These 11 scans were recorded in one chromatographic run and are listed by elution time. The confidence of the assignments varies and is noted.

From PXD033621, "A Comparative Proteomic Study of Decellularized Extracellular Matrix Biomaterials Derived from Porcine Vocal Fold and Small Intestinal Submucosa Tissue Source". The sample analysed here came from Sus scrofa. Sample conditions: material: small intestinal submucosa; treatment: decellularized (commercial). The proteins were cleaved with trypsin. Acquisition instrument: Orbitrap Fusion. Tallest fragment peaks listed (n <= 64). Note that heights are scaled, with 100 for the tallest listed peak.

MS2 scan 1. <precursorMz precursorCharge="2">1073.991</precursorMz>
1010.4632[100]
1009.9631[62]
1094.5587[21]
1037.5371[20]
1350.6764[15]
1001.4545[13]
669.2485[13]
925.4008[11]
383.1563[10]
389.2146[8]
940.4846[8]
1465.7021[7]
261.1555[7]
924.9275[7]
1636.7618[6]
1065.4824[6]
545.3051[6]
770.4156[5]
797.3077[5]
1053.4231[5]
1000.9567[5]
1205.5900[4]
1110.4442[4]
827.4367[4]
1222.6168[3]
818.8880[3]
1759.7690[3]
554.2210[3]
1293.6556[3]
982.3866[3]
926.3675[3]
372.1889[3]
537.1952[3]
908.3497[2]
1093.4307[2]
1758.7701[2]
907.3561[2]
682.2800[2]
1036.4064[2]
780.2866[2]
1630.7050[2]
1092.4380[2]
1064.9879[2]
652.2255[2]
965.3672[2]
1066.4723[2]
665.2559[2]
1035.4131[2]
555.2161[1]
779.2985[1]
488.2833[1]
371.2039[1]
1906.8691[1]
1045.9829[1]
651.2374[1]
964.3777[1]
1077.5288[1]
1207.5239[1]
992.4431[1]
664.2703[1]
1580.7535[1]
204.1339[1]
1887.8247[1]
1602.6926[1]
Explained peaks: none
Sequence: no reliable match

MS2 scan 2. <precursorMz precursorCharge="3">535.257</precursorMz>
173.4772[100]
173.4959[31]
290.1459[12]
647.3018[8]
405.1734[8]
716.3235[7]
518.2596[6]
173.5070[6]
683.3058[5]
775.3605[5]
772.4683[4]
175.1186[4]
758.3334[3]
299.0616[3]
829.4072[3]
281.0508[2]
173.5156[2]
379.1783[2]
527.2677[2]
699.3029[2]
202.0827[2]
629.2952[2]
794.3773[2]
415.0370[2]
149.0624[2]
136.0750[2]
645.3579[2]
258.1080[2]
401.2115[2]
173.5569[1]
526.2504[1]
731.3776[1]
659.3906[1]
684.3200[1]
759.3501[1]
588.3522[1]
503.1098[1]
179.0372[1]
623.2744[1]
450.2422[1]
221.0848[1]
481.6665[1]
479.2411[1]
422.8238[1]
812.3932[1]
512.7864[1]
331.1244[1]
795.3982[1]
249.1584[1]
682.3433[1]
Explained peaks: none
Sequence: unknown

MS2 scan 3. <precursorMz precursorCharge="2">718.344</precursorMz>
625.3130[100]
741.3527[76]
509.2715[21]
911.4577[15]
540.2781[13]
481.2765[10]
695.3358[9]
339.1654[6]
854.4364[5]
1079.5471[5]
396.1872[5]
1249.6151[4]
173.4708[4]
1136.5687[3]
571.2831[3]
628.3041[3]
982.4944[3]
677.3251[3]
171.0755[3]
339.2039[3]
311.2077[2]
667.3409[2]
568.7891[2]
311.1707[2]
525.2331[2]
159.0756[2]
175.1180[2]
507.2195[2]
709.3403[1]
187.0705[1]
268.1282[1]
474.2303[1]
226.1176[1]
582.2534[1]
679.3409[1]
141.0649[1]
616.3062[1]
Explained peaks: none
Sequence: not identified

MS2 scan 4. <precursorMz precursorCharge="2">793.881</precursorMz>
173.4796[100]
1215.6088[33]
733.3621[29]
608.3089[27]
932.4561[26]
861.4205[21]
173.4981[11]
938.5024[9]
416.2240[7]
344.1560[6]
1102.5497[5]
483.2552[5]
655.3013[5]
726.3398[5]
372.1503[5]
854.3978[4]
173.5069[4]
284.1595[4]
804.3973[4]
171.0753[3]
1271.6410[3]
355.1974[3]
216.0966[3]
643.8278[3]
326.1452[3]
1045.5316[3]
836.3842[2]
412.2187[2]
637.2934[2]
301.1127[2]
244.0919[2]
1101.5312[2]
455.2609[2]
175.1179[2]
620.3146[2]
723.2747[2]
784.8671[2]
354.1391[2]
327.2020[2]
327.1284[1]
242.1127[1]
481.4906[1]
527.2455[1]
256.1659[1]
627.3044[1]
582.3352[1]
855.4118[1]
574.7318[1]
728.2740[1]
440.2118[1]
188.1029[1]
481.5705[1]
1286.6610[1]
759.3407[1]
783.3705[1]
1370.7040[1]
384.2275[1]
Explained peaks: none
Sequence: no reliable match

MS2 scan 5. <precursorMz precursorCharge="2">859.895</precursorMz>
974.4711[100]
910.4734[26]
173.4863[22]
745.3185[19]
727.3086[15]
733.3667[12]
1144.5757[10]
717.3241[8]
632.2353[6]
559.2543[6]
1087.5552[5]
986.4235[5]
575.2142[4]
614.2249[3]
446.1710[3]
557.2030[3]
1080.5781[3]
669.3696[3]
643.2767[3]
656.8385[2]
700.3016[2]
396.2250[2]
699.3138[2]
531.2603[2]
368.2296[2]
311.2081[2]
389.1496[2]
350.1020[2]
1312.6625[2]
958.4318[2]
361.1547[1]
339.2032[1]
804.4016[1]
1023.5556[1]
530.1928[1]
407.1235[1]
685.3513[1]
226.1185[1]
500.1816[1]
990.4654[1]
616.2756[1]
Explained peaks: none
Sequence: no reliable match

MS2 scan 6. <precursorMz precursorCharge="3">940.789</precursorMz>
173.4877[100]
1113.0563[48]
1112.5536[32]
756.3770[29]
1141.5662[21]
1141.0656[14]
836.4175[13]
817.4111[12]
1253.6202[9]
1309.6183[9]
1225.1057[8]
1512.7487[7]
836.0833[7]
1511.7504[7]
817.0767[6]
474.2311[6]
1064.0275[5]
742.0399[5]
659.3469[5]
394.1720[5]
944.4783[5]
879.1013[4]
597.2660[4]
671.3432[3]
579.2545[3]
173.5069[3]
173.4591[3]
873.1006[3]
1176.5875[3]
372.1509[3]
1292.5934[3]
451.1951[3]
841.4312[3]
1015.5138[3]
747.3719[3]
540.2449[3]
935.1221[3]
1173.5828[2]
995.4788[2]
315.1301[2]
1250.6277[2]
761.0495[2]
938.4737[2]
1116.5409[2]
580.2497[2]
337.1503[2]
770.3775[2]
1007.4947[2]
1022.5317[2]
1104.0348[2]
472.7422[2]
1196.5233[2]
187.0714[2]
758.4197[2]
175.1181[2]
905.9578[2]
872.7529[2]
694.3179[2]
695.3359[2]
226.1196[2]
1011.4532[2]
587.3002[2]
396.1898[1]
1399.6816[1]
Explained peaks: none
Sequence: not identified

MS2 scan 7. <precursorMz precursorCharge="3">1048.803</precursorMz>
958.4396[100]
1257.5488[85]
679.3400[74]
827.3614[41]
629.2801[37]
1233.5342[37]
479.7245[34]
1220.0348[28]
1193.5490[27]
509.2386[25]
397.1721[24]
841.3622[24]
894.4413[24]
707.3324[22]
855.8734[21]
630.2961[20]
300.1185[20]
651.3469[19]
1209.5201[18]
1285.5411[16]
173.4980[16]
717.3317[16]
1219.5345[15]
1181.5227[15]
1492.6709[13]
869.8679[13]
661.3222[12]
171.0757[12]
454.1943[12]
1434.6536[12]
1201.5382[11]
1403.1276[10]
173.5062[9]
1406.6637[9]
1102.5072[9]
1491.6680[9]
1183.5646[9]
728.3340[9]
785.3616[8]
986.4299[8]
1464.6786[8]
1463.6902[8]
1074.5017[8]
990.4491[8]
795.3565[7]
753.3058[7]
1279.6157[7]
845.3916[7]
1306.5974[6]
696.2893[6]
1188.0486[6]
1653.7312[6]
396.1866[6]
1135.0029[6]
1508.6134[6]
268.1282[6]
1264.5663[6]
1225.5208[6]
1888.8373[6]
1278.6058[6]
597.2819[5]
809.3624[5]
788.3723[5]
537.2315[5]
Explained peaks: none
Sequence: no peptide assigned

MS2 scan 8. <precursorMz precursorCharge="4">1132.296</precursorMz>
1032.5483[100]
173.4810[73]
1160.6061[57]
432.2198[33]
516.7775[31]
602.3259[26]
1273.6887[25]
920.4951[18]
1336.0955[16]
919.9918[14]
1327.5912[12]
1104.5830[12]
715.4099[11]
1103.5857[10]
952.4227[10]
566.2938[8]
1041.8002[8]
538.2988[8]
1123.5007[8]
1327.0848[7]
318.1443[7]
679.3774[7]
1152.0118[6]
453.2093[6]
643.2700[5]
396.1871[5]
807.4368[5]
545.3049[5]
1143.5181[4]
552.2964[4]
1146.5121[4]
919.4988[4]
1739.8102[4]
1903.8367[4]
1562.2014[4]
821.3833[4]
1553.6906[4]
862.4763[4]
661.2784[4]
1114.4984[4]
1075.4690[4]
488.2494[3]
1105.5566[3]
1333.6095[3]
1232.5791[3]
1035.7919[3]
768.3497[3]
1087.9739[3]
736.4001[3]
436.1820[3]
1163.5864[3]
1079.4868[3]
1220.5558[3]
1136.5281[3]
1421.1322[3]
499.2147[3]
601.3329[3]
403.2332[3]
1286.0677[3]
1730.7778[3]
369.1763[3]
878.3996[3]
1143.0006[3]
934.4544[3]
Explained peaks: none
Sequence: no peptide assigned

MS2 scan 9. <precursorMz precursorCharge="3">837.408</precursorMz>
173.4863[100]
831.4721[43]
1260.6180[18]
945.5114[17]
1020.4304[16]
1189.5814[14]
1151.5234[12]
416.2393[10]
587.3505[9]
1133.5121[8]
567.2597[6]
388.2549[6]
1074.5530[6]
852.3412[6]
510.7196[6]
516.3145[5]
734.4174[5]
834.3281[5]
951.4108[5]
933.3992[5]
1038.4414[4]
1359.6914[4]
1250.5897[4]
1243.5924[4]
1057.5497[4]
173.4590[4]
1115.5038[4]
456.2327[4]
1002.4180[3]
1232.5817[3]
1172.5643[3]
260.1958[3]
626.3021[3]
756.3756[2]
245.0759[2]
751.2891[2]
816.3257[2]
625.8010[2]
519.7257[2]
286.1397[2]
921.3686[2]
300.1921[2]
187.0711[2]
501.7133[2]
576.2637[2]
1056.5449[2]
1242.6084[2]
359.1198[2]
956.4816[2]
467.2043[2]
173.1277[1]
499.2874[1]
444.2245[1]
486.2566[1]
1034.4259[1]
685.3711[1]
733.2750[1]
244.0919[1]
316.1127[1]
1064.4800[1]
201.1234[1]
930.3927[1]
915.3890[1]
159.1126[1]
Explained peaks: none
Sequence: unknown

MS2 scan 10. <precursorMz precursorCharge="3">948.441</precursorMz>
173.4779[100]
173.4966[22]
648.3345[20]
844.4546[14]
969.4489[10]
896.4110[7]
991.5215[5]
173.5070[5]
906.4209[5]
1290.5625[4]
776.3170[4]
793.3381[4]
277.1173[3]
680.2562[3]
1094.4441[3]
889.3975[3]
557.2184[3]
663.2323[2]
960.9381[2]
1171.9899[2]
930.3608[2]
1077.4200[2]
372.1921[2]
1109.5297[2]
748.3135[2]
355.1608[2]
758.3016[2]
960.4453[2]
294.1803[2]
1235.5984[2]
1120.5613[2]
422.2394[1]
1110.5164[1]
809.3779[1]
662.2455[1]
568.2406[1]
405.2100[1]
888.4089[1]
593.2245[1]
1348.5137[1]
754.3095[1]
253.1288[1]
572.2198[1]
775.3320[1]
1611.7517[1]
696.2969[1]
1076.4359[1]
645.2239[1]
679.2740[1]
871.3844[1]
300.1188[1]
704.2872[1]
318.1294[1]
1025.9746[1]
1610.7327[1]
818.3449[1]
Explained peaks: none
Sequence: no peptide assigned

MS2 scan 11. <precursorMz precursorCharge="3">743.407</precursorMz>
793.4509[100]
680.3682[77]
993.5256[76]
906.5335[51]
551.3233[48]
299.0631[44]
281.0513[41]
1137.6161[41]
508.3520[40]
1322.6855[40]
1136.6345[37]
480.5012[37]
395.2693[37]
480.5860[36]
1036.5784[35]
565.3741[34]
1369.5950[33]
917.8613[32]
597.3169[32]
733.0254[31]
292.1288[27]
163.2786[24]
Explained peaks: 551.3233 (y4+), 680.3682 (y5+ +E), 793.4509 (y6+ +L), 906.5335 (y7+ +L), 1136.6345 (y9+ +TE), 395.2693 (b4+), 508.3520 (b5+ +L), 565.3741 (b6+ +G), 993.5256 (b10+), 1322.6855 (b13+ +VTE), 292.1288 (int. YQ)
Sequence: APIILGSPEDVTELLEIYQK - 0.90
Order taken from the database: A1-I4, S7-D10, T12-E13, I17-K20